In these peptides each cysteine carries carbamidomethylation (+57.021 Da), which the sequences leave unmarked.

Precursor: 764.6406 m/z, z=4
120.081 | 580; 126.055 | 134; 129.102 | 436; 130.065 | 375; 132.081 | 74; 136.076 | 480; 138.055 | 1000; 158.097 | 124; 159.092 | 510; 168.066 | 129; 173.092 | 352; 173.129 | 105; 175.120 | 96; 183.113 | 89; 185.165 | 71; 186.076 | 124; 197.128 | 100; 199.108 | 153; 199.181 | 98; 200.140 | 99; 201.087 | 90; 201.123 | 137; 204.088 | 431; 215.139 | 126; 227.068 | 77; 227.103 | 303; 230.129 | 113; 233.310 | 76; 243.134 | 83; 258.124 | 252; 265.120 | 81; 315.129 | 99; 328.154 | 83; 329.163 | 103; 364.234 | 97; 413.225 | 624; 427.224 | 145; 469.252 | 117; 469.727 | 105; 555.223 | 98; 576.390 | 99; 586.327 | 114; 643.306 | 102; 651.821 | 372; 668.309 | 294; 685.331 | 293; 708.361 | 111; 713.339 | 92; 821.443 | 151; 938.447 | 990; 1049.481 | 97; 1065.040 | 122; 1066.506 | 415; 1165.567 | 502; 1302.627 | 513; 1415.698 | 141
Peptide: WAAENLLEDGDTVILIHVQPQNADHTR
Probability correct: 90%
Other candidates: none close
Modified residues: none; Theoretical neutral mass: 3054.5159 Da; Precursor error: +5.7 ppm; Cleavages seen: 13 of 26; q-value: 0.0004; Stretches of unproven order: W1-A2, E4-L6, L7-E8, D9-V13, P20-Q21, N22-D24, H25-T26
Assignments:
mz,ion
159.092,W immonium
173.092,internal AE-CO
173.129,internal TV-CO
175.120,y1
183.113,internal TV-H2O
201.087,internal AE
201.123,internal TV
215.139,internal LE-CO
230.129,a2
243.134,internal LE
258.124,b2
315.129,internal AEN
329.163,b3
364.234,internal LIH
413.225,y3
469.727,y8 2+
555.223,b5-NH3
643.306,y11-NH3 2+
651.821,y11 2+
668.309,b6-NH3
685.331,b6
708.361,y12 2+
713.339,y6
821.443,y14 2+
938.447,y8
1049.481,y9-NH3
1065.040,y19 2+
1066.506,y9
1165.567,y10
1302.627,y11
1415.698,y12

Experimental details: Species sampled: Arabidopsis thaliana. Conditions of this sample: material: seedlings; time: 10 days growth; medium: liquid half-strength Murashige and Skoog with 1% sucrose; extract: microsomal fraction, anti-GFP immunoprecipitation. Digestion of the proteins employed trypsin. Instrument: Q Exactive HF, HCD.